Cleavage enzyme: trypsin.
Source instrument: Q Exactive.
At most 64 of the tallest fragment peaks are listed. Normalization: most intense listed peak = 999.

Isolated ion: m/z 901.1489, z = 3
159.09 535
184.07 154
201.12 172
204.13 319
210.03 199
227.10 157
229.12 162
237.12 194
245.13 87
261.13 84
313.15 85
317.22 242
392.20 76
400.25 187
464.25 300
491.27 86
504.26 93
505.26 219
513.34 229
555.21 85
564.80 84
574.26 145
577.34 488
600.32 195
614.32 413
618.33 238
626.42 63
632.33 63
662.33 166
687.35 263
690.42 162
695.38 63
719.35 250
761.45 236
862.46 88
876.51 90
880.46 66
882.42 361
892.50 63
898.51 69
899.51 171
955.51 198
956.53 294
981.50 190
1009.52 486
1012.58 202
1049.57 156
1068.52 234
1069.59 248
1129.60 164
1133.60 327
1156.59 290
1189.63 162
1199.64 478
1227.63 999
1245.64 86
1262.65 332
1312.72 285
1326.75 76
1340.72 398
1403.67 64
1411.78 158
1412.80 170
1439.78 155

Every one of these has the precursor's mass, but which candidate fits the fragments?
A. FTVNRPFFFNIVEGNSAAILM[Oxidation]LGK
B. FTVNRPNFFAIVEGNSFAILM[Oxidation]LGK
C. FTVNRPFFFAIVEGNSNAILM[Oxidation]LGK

C, peptide FTVNRPFFFAIVEGNSNAILM[Oxidation]LGK.

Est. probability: 0.90
Annotated peaks: 1227.63: b10; 577.34: y5; 1009.52: b8; 1199.64: a10; 614.32: b10^2; 1340.72: b11; 1262.65: y12; 1133.60: y11; 204.13: y2; 464.25: y4; 1156.59: b9; 1312.72: a11; 1069.59: y11-64; 317.22: y3; 618.33: b5; 761.45: y7; 513.34: y5-64; 505.26: b8^2; 1012.58: y10-64; 600.32: b5-18; 400.25: y4-64; 201.12: int. TV; 229.12: int. VE; 690.42: y6; 1439.78: b12; 862.46: b7; 245.13: int. PF; 261.13: int. LM[Oxidation]; 392.20: int. PFF; 626.42: y6-64